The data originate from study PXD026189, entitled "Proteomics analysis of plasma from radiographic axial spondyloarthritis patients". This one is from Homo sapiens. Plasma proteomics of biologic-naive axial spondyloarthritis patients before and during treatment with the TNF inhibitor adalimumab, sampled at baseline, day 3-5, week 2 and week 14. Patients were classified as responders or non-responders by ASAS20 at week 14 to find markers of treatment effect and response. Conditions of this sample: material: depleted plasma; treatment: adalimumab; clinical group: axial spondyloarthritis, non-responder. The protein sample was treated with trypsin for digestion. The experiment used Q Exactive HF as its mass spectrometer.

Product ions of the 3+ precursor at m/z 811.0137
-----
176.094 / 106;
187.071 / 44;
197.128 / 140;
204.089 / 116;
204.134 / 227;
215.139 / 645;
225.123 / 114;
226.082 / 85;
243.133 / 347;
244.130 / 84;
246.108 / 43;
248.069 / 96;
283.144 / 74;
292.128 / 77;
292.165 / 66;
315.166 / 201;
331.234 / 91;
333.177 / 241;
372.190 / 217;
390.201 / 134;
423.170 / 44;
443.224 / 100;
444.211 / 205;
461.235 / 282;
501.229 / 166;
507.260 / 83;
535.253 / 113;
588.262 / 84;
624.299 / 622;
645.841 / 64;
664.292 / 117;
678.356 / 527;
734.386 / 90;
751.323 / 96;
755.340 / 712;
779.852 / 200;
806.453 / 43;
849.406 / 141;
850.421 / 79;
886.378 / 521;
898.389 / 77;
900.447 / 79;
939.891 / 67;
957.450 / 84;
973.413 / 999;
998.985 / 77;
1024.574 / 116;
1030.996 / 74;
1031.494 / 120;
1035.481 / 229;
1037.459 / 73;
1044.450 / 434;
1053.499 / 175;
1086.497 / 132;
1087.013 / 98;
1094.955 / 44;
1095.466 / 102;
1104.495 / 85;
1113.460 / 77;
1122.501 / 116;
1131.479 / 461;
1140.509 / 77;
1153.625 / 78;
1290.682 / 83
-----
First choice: ELFYKADGESC(cam)SASMMYQEGK [0.99]
Modified residues: carbamidomethylation on C11
Elemental formula: C103H155N25O37S3
Theoretical neutral mass: 2430.0178 Da
Precursor mass error: +0.6 ppm
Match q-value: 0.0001
Source protein: Antithrombin-III (SERPINC1, P01008)
Location: 269-289
Protein's organism: Homo sapiens
Ion assignments:
y2 +GK	204.134
y3 +E	333.177
y4 +Q	461.235
y5 +Y	624.299
y6 +M	755.340
y7 +M	886.378
y8 +S	973.413
y9 +A	1044.450
y10 +S	1131.479
y17^2+	939.891
y19^2+ +FY	1094.955
b2 +EL	243.133
b3 +F	390.201
b9	1053.499
b10 +S	1140.509
y3-H2O	315.166
y4-H2O	443.224
y4-NH3	444.211
y10-H2O	1113.460
b2-H2O	225.123
b3-H2O	372.190
b4-H2O	535.253
b6-H2O	734.386
b7-H2O	849.406
b9-H2O	1035.481
b10-H2O	1122.501
a2	215.139
internal AD	187.071
internal SAS	246.108
internal SC(cam)	248.069
internal YQ	292.128
internal YK	292.165
internal MYQ	423.170
y19^2+ isotope	1095.466
Likely also present: SGVQM(ox)NTNFFHESGLEAHVALK (3+), giving b3 244.130, y3 331.234, y10 1024.574, y11 1153.625, y12 1290.682